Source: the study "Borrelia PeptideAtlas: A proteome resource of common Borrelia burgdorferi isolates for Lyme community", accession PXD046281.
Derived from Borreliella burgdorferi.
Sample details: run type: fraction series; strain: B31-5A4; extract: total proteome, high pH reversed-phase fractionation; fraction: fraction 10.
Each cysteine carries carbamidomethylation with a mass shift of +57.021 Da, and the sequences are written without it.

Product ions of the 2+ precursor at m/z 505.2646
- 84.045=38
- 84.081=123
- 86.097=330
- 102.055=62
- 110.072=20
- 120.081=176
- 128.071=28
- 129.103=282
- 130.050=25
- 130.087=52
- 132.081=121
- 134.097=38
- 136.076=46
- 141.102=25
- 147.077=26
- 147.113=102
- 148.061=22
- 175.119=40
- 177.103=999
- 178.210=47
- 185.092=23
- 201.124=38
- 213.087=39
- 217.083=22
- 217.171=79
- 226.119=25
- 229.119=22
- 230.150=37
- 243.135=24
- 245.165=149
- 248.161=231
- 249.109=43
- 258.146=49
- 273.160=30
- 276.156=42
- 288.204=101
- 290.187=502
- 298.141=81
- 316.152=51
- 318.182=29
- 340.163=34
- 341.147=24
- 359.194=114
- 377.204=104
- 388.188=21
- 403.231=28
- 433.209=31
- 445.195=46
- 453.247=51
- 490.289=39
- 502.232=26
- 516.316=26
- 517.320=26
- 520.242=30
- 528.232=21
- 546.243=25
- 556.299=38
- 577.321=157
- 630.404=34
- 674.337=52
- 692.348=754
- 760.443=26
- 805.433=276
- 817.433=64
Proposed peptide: [+42.0106]-FDKSITEK, probability 60%; alternatively [+42.0106]-FKDSITEK, probability 35%
Identified fragments (first sequence): {"86.097": "immonium L/I", "129.103": "y1-H2O", "120.081": "immonium F", "577.321": "y5", "84.081": "immonium K-NH3", "359.194": "y3-H2O", "377.204": "y3", "147.113": "y1", "102.055": "immonium E", "130.087": "y1-NH3", "258.146": "y2-H2O", "276.156": "y2", "490.289": "y4", "84.045": "immonium E-H2O", "433.209": "b3", "520.242": "b4", "502.232": "b4-H2O"}